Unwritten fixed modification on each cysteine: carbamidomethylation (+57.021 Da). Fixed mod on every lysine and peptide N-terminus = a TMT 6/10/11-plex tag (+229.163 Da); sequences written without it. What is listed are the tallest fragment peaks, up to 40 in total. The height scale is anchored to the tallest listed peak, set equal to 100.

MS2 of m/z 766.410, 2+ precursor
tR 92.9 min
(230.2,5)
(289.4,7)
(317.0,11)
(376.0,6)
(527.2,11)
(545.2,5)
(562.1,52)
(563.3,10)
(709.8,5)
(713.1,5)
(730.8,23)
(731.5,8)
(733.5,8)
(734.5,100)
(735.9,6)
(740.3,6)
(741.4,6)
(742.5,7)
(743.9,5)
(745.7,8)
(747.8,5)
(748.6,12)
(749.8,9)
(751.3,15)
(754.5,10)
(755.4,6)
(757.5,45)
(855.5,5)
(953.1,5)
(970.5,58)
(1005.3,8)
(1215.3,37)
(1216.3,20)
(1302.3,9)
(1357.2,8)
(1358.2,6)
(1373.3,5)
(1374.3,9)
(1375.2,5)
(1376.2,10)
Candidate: SPISQLDCLNR [near certain]
PTMs: only the fixed ones; Molecular formula: C61[13C]4H111N18[15N]O21S; Theoretical neutral mass: 1530.8027 Da; Bonds covered: 5 of 10; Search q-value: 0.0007; Order not shown by the fragments: P2-I3, S4-Q5, C8-R11
What each peak is:
mz,ion
970.5,b7
562.1,y4
757.5,precursor-H2O^2+
1215.3,y10
1216.3,y10 isotope
317.0,b1
527.2,b3
563.3,y4 isotope
1005.3,y8
742.5,b5
855.5,b6
545.2,y4-NH3

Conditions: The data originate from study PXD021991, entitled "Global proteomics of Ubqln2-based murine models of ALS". Species in the dataset: Homo sapiens and Mus musculus. Proteolysis: trypsin. Dissociation method: CID. Low-resolution MS/MS; allow 0.5 m/z on fragment masses.